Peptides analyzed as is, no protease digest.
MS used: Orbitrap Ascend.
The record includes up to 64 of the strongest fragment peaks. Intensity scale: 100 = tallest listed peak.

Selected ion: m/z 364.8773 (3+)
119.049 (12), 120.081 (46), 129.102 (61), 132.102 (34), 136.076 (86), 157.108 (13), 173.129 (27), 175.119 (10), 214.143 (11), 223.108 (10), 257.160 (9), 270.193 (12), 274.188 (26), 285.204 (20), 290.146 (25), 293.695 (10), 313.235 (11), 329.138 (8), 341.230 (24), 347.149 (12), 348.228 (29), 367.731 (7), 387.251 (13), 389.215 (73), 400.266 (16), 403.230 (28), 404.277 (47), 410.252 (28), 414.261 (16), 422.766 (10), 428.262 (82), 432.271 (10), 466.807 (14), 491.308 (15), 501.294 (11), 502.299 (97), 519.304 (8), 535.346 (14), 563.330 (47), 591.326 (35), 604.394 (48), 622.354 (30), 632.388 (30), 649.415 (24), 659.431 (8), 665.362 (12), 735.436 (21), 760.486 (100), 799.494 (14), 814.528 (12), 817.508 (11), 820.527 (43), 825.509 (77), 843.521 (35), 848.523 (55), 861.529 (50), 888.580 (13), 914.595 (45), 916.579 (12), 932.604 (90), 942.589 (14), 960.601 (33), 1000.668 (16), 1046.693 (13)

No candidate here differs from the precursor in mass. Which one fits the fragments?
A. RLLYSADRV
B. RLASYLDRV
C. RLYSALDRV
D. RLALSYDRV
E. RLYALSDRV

Answer: B
Number of matched b and y ions: 3 for A, 8 for B, 5 for C, 4 for D and 3 for E.

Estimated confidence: very strong
Matched peaks: imm(Y) at 136.076 | y2-NH3+ at 257.160 | b2+ at 270.193 | y2+ at 274.188 | a3+ at 313.235 | b3+ at 341.230 | y3+ at 389.215 | a4+ at 400.266 | b4-H2O+ at 410.252 | b4+ at 428.262 | y4+ at 502.299 | a5+ at 563.330 | b5+ at 591.326 | y5+ at 665.362
Further peaks fit a co-eluting peptide: RKFSLKTVL (3+), giving y1+ at 132.102 | b2+ at 285.204 | b3+ at 432.271 | b4+ at 519.304 | b5+ at 632.388 | b6+ at 760.486 | b7+ at 861.529 | b8+ at 960.601